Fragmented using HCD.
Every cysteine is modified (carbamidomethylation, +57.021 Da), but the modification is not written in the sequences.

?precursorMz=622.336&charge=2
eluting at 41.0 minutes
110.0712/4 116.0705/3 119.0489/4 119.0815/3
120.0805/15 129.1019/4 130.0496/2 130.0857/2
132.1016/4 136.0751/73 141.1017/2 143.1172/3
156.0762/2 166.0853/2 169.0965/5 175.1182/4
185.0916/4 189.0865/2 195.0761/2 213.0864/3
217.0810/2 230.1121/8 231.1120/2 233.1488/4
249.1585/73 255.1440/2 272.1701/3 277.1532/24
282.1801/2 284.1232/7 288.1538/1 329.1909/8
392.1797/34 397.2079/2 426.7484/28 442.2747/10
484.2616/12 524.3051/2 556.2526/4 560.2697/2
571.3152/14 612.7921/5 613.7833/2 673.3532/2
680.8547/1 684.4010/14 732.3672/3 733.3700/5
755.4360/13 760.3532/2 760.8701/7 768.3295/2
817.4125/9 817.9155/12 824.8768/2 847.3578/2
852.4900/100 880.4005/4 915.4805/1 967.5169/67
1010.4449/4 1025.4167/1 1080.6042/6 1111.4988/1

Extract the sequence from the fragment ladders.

The precursor sits at m/z 622.336 with charge 2+, so the neutral mass is 1242.657 Da.

y series | from C-terminus | start H2O + H+ (19.018):
y1 175.1182: +156.1004 = R
y2 272.1701: +97.0519 = P
y3 329.1909: +57.0208 = G
y4 442.2747: +113.0838 = L/I
y5 571.3152: +129.0405 = E
y6 684.4010: +113.0858 = L/I
y7 755.4360: +71.0350 = A
y8 852.4900: +97.0540 = P
y9 967.5169: +115.0269 = D
y10 1080.6042: +113.0873 = L/I
MH+ - last y ion: 163.06 = Y

Series: b; read from: N-terminus; start: a proton (1.007):
b2 277.1532: +276.1459 = a gap consistent with L/I + Y
b3 392.1797: +115.0265 = D
b5 560.2697: +168.0900 = a gap consistent with A + P
b6 673.3532: +113.0835 = L/I
b8 915.4805: +242.1273 = a gap consistent with E + L/I, or K + N
End of the b ladder to MH+ - H2O: 310.17 = an open gap

YLDPALELGPR is the matched peptide, and its calculated mass is 1242.661 Da. Note that the steps do not separate L from I.

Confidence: firm
What each peak is: {"175.1182": "y1", "272.1701": "y2", "329.1909": "y3", "442.2747": "y4", "571.3152": "y5", "684.4010": "y6", "755.4360": "y7", "852.4900": "y8", "426.7484": "y8²⁺", "967.5169": "y9", "484.2616": "y9²⁺", "1080.6042": "y10", "277.1532": "b2", "392.1797": "b3", "560.2697": "b5", "673.3532": "b6", "915.4805": "b8", "255.1440": "y2-NH3", "249.1585": "a2", "141.1017": "PA-CO internal", "169.0965": "PA internal", "185.0916": "DP-CO internal", "213.0864": "DP internal", "282.1801": "PAL internal", "284.1232": "DPA internal", "397.2079": "LDPA internal", "524.3051": "PALEL internal", "136.0751": "imm. Y"}